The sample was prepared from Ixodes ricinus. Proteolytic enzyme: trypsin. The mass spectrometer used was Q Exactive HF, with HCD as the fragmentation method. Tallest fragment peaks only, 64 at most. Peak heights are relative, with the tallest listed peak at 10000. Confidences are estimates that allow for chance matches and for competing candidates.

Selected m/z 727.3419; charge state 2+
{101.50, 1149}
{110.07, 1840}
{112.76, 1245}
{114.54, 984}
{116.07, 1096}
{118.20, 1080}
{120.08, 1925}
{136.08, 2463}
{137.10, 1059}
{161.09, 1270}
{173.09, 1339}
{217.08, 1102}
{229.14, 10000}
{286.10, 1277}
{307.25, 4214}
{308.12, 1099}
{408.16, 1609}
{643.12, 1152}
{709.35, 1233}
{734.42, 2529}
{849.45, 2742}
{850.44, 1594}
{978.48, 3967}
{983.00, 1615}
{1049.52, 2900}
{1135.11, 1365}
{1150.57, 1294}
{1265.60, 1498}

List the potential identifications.
#1 STDTAEDFIEGLR (0.99)

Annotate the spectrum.
120.08 Imm-F, 161.09 a2, 286.10 b3-H2O, 734.42 y6, 849.45 y7, 978.48 y8, 1049.52 y9, 1150.57 y10, 1265.60 y11

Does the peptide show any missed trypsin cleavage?
Zero.

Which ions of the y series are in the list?
y6, y7, y8, y9, y10 and y11.

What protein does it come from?
Putative myosin essential light chain ef-hand protein superfamily (A0A0K8R3E7), residues 78 to 90; number of other genes with the same peptide: 1.

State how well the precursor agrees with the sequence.
Computed m/z 727.3439, giving -2.8 ppm error.